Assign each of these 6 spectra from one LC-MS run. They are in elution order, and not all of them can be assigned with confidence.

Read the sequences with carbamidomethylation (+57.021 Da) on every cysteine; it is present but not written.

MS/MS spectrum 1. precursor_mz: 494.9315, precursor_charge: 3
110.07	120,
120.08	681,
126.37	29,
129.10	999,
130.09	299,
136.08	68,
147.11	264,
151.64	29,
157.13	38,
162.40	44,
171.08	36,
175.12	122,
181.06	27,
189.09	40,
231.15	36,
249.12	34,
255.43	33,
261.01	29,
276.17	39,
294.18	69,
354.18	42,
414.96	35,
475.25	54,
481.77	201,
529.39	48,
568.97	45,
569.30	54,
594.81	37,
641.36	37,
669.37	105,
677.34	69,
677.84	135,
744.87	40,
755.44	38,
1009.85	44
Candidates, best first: {"KFEDVRNTPTFK selected as M+1": "very likely, 85%"}
Matched intensity: 72% | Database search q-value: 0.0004
Marked peaks: 129.10 (y1-H2O), 120.08 (imm F), 130.09 (y1-NH3), 147.11 (y1), 481.77 (y8(2+)), 677.84 (y11(2+) iso1), 677.34 (y11(2+)), 294.18 (y2), 475.25 (y4-NH3), 276.17 (b2), 594.81 (b10(2+)), 249.12 (int(TF))

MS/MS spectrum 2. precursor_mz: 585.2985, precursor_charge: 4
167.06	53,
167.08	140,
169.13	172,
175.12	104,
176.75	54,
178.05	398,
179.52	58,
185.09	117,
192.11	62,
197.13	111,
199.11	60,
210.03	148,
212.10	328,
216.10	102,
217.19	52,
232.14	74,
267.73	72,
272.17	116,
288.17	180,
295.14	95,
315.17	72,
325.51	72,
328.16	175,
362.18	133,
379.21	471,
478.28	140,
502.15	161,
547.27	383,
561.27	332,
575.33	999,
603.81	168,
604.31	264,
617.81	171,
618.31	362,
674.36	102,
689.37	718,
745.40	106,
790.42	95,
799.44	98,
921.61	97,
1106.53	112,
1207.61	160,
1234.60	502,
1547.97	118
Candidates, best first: {"KSIEDRDNYLPNTTNPVFGR selected as M+2": "very likely, 90%"}
Matched intensity: 59% | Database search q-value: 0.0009
Marked peaks: 575.33 (y5), 689.37 (y6), 1234.60 (b10), 379.21 (y3), 618.31 (b10(2+) iso1), 561.27 (b9(2+)), 212.10 (int(PN)), 288.17 (y5(2+)), 169.13 (int(PV-CO)), 617.81 (b10(2+)), 478.28 (y4), 362.18 (y3-NH3), 197.13 (int(PV)), 175.12 (y1), 216.10 (int(NT)), 790.42 (y7), 232.14 (y2), 199.11 (b2-NH3)

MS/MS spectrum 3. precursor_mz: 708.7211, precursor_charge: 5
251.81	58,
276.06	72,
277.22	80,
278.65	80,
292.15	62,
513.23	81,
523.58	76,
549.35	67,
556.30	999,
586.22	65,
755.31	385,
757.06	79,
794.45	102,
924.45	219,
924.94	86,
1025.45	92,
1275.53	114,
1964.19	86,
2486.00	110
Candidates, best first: {"ASEHCAVVNGVQDCYPLSFKTCSAQGDPHFR selected as M+2": "toss-up, 60%"}
Marked peaks: 556.30 (y4), 755.31 (b7), 1025.45 (b10), 513.23 (b10(2+)), 278.65 (y4(2+)), 276.06 (int(DC))

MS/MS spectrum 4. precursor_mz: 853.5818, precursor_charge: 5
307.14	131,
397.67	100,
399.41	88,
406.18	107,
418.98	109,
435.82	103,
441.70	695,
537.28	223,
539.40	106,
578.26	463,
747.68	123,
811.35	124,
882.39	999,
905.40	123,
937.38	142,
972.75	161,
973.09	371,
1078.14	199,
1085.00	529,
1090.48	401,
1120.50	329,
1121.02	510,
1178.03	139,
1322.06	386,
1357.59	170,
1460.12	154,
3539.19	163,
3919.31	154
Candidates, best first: {"GHASALCNALSTYTTACQDAPAKVEQWRSDSFCPSSCK selected as M+2": "very likely, 90%"}
Matched intensity: 69% | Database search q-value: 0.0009
Marked peaks: 882.39 (b9), 441.70 (b9(2+)), 1085.00 (y18(2+)), 578.26 (y5), 1322.06 (y22(2+)), 973.09 (y25(3+) iso1), 1120.50 (y19(2+)), 537.28 (b6), 1357.59 (y23(2+)), 972.75 (y25(3+)), 1178.03 (y20(2+)), 307.14 (y2), 811.35 (b8), 905.40 (y23(3+)), 406.18 (b8(2+)), 397.67 (b8-NH3(2+))

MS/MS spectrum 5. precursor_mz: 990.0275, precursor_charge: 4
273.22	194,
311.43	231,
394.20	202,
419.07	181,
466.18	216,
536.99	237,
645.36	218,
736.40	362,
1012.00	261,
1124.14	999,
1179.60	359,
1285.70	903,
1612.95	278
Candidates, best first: {"AAVHQLCQSLAGTNSGLPPQAAAVTILPITLDTPMNRK selected as M+2": "toss-up, 55%"}
Marked peaks: 1124.14 (y21(2+)), 1285.70 (y11), 1179.60 (b11), 645.36 (y5)

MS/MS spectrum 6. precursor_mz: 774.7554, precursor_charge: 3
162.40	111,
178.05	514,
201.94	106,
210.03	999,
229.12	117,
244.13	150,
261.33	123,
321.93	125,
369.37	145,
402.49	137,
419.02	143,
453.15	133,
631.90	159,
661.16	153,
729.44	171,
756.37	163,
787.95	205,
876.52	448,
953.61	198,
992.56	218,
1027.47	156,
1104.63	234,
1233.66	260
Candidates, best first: {"DKQVNYVQLEIDFAKELIR selected as M+1": "toss-up, 60%"}
Marked peaks: 876.52 (y7), 1233.66 (y10), 1104.63 (y9), 244.13 (b2)

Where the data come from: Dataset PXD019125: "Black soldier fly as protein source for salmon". Organism(s): Salmo salar. The sample: material: skin mucus; time: 7 weeks of feeding. The proteins had been digested by trypsin. Precursors were fragmented using HCD; instrument: Q Exactive.